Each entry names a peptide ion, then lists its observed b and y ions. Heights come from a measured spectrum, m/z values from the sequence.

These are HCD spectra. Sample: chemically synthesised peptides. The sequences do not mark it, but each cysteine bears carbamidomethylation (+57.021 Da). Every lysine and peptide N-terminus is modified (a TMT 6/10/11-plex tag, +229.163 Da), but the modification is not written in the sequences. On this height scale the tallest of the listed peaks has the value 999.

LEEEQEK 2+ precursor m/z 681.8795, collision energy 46
343.254 719 b1
376.276 999 y1
472.297 959 b2
505.318 370 y2
601.339 729 b3
633.377 170 y3
730.382 659 b4
762.419 220 y4
858.441 440 b5

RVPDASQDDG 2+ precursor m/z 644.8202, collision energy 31
191.066 40 y2
306.093 30 y3
384.732 40 b5++
386.271 70 b1
428.248 60 b6++
434.152 20 y4
485.340 50 b2
492.277 130 b7++
521.184 20 y5
549.791 909 b8++
592.221 20 y6
607.304 999 b9++
697.419 140 b4
768.457 40 b5
804.301 60 y8
855.489 30 b6
983.547 20 b7
1098.574 10 b8

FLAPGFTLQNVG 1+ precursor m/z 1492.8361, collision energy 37
377.239 779 b1
490.323 999 b2
561.360 859 b3
658.413 30 b4
715.434 150 b5
862.502 140 b6
932.484 20 y9
963.550 110 b7
1076.634 40 b8
1204.693 40 b9
1318.736 30 b10

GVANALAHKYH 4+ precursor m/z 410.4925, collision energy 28
156.077 360 y1
271.824 30 y4+++
287.192 120 b1
295.503 30 y5+++
319.140 140 y2
333.198 30 y6+++
338.703 100 y3++
356.877 20 y7+++
386.260 749 b2
407.232 380 y4++
440.943 10 b9+++
442.751 999 y5++
457.297 549 b3
482.282 10 b8++
499.293 410 y6++
534.811 320 y7++
571.340 539 b4
591.833 190 y8++
627.351 20 y9++
642.377 300 b5
676.398 210 y3
755.461 10 b6
813.457 50 y4
826.498 20 b7
884.494 30 y5

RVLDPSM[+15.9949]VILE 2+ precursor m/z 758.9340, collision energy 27
148.060 30 y1
261.145 140 y2
374.229 20 y3
386.271 10 b1
449.271 10 b6++
473.297 10 y4
522.789 190 b7++
572.323 470 b8++
598.424 40 b3
628.865 919 b9++
685.407 599 b10++
713.451 999 b4
804.417 280 y7
897.536 10 b6
1044.571 40 b7
1143.639 100 b8
1256.723 90 b9

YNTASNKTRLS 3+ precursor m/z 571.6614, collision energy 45
106.050 120 y1
219.134 130 y2
375.235 190 y3
393.234 919 b1
474.295 150 y6++
476.283 210 y4
507.276 999 b2
517.811 100 y7++
553.330 140 y8++
603.854 140 y9++
608.324 939 b3
619.351 240 b7++
660.875 390 y10++
669.875 310 b8++
679.361 629 b4
766.393 250 b5
880.436 210 b6
1034.616 150 y7

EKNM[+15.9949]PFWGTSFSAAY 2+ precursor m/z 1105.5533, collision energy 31
182.081 159 y1
253.118 234 y2
324.155 32 y3
359.213 159 b1
411.187 42 y4
558.256 53 y5
704.378 712 b7++
716.471 138 b2
732.889 446 b8++
783.413 659 b9++
803.357 53 y8
826.929 701 b10++
830.514 414 b3
900.463 446 b11++
943.979 999 b12++
977.549 340 b4
979.498 638 b13++
989.436 96 y9
1015.016 850 b14++
1074.602 64 b5
1221.670 191 b6
1233.557 32 y11
1407.750 96 b7

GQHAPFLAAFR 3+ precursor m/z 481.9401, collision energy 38
175.119 180 y1
276.658 999 b3++
287.192 120 b1
312.177 190 b4++
322.187 30 y2
360.703 30 b5++
393.224 70 y3
411.237 50 y7++
415.250 889 b2
434.237 30 b6++
464.262 210 y4
552.309 290 b3
577.346 250 y5
623.346 100 b4
724.414 170 y6
821.467 310 y7
892.504 20 y8

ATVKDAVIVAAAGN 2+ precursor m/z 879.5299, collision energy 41
133.061 60 y1
190.082 60 y2
261.119 30 y3
301.207 50 b1
402.255 40 b2
501.323 30 b3
572.361 999 b7++
628.903 679 b8++
678.437 310 b9++
713.955 160 b10++
749.474 30 b11++
858.581 10 b4
973.608 60 b5
1044.645 50 b6
1143.714 50 b7
1256.798 20 b8

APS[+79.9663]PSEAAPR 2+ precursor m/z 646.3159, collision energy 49
175.119 440 y1
272.172 470 y2
301.207 999 b1
343.209 150 y3
398.260 70 b2
414.246 559 y4
543.289 80 y5
630.321 100 y6
727.373 300 y7

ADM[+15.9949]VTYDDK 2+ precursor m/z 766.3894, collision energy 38
301.207 250 b1
376.276 999 y1
416.234 889 b2
491.303 569 y2
563.270 80 b3
606.330 150 y3
662.338 50 b4
763.386 20 b5
769.393 210 y4
870.441 210 y5
926.449 10 b6
969.509 80 y6
1041.476 30 b7
1116.544 20 y7
1156.503 40 b8

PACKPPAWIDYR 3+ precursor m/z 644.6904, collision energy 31
175.119 80 y1
338.182 719 y2
398.260 10 b2
458.278 100 b4++
506.804 20 b5++
590.849 80 b7++
683.889 70 b8++
740.431 40 b9++
752.373 10 y5
767.906 10 y10++
797.944 999 b10++
803.424 10 y11++
879.476 40 b11++
915.549 20 b4
920.462 20 y7
1017.515 60 y8

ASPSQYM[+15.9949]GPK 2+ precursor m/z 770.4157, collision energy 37
301.207 859 b1
376.276 200 y1
388.239 999 b2
473.328 629 y2
530.350 789 y3
572.324 160 b4
677.385 120 y4
700.383 480 b5
840.449 90 y5
863.446 390 b6
1010.481 90 b7
1067.503 60 b8
1152.592 150 y8
1239.624 40 y9